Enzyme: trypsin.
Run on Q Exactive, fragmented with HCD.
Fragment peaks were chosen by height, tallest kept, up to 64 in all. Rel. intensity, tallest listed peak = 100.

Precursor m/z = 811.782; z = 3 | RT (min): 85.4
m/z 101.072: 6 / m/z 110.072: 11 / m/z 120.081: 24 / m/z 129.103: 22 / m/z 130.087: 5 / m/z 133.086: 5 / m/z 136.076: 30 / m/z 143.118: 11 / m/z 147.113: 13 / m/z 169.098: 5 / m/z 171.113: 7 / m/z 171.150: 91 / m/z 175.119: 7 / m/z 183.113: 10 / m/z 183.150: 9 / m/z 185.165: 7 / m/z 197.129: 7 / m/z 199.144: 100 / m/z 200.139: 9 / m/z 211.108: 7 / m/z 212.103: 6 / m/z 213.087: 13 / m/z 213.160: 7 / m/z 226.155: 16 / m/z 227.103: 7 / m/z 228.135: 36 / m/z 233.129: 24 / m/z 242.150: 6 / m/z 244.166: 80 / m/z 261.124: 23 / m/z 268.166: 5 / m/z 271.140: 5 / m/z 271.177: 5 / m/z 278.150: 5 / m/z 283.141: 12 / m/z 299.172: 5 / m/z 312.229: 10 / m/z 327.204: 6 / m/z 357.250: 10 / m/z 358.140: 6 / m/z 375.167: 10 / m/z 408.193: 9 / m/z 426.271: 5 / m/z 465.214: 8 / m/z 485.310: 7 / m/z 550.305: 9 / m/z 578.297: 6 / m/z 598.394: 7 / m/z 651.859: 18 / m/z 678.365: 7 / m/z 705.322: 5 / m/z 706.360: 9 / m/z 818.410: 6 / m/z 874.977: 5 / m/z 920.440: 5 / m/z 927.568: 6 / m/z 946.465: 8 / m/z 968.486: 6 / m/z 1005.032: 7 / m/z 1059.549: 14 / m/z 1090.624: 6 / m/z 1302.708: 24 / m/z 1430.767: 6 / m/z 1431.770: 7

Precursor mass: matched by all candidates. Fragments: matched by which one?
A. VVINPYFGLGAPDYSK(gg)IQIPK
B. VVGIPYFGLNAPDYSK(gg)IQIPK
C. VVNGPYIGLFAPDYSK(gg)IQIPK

A fits best.

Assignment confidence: very strong, 99%
Peak labels: {"199.14": "b2", "171.15": "a2", "244.17": "y2", "228.14": "IN internal", "136.08": "immonium Y", "1302.71": "y10", "233.13": "PY-CO internal", "120.08": "immonium F", "261.12": "PY internal", "129.10": "y1-H2O", "651.86": "y10^2", "226.16": "y2-H2O", "147.11": "y1", "213.09": "PD internal", "143.12": "GL-CO internal", "312.23": "b3", "357.25": "y3", "375.17": "NPY internal", "408.19": "PYF internal", "200.14": "IN-CO internal", "465.21": "PYFG internal", "485.31": "y4", "1431.77": "y12 iso1", "598.39": "y5", "678.37": "y11-H2O^2", "213.16": "VI internal", "185.17": "VI-CO internal", "171.11": "GL internal", "818.41": "PDYSK(gg)I internal", "927.57": "y7", "1430.77": "y12", "578.30": "PYFGL internal", "1090.62": "y8", "212.10": "NP internal", "327.20": "VIN internal", "101.07": "immonium Q", "242.15": "IQ internal", "130.09": "y1-NH3", "705.32": "PDYSK(gg) internal", "169.10": "AP internal", "299.17": "GLGA internal", "426.27": "b4"}